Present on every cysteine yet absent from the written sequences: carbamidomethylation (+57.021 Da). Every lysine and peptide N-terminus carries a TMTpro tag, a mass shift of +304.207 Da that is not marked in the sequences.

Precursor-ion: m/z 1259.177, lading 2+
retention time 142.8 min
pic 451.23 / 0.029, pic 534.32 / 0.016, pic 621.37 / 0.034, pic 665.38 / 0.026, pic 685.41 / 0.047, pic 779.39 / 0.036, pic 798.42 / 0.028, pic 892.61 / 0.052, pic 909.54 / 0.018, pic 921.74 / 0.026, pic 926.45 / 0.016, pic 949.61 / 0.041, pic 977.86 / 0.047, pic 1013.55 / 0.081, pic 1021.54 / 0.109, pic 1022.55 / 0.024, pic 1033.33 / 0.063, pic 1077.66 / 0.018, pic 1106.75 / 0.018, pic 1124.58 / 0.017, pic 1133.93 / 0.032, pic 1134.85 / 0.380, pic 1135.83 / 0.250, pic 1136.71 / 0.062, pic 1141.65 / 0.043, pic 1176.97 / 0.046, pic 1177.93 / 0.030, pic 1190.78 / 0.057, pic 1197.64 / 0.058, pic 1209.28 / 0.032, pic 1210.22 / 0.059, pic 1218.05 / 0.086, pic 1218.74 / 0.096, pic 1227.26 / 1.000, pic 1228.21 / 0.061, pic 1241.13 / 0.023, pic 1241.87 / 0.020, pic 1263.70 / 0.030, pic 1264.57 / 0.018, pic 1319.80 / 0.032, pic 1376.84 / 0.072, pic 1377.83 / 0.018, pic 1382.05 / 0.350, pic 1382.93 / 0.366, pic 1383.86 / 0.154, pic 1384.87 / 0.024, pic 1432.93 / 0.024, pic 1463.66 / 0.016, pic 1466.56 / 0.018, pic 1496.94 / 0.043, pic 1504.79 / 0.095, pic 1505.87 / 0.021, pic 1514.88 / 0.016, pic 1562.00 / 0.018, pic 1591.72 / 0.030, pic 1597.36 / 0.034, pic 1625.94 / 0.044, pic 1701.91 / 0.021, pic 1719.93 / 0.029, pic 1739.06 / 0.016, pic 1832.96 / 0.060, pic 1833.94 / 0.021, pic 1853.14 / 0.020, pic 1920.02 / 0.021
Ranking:
  TMQNLEIELQSQLSM[Oxidation]K (0.99)
Chemical formula: C95[13C]14H187N23[15N]4O35S2 | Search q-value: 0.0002 | Protein: Keratin, type I cytoskeletal 14 (KRT14, P02533) | Residues the ladder does not order: T1-Q3
What each peak is: 1134.85: b7, 1135.83: b7 isotope, 1021.54: b6, 1504.79: b10, 1013.55: y6, 1376.84: b9, 1832.96: b13, 892.61: b5, 685.41: y3, 1625.94: y11, 1496.94: y10, 1141.65: y7, 779.39: b4, 1263.70: b8, 1591.72: b11, 451.23: y1, 1719.93: b12, 798.42: y4, 665.38: b3, 1022.55: b6 isotope, 1833.94: b13 isotope, 1701.91: b12-H2O, 1920.02: b14, 1505.87: b10 isotope, 1377.83: b9 isotope, 1264.57: b8 isotope

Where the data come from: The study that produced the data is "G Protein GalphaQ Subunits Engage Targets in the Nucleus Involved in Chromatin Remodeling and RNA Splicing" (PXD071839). The sample was obtained from Homo sapiens. The sample: strain: HEK293A; material: cells; extract: streptavidin pulldown of biotinylated proteins; multiplexed conditions: Galphaq(Q209L)-TurboID, Galphaq(wild type)-TurboID, TurboID-CaaX control. Proteins were proteolysed with trypsin. Fragmentation by CID; spectra measured on Orbitrap Fusion. Fragments were measured at unit resolution, so match them within 0.5 m/z.